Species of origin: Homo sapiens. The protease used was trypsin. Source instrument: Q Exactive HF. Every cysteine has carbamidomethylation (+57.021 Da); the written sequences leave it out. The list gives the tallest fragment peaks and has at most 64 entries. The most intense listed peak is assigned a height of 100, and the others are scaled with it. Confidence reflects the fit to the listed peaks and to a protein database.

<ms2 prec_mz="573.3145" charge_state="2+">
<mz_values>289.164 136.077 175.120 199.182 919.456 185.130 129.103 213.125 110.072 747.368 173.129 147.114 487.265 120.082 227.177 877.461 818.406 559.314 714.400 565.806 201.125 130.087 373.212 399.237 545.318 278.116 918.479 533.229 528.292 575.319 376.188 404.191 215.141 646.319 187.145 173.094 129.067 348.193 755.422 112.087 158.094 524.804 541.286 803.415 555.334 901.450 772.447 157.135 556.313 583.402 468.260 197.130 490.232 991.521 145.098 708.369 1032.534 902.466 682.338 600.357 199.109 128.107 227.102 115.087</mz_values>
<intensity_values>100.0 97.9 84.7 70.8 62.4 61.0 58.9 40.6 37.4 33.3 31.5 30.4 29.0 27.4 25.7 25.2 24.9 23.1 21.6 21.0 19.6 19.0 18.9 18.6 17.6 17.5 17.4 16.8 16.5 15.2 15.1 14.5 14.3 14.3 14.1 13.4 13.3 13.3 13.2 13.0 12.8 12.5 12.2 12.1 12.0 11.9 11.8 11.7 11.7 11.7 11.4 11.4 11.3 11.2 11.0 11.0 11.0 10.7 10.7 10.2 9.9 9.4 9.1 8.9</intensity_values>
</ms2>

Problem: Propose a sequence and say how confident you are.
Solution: ILTATIEN(+0.98)NR
Assignment confidence: high, 90%
Runners-up: ILTATIENN(+0.98)R [very low, 10%]

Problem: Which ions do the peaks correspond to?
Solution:
  175.120 y1+
  289.164 y2+
  404.191 y3+
  646.319 y5+
  747.368 y6+
  818.406 y7+
  919.456 y8+
  1032.534 y9+
  227.177 b2+
  158.094 y1-NH3+
  901.450 y8-H2O+
  199.182 a2+
  112.087 R-NH3 immonium

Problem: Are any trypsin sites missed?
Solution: No, none.

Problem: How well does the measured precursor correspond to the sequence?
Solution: The theoretical m/z is 573.3117, which gives an error of +4.9 ppm.

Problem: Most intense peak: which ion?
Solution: m/z 289.164 corresponds to y2+, i.e. the last 2 residues (NR), charge 1+.

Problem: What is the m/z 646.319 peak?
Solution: Ion y5+ is the peak at m/z 646.319: the last 5 residues (IENNR), charge 1+.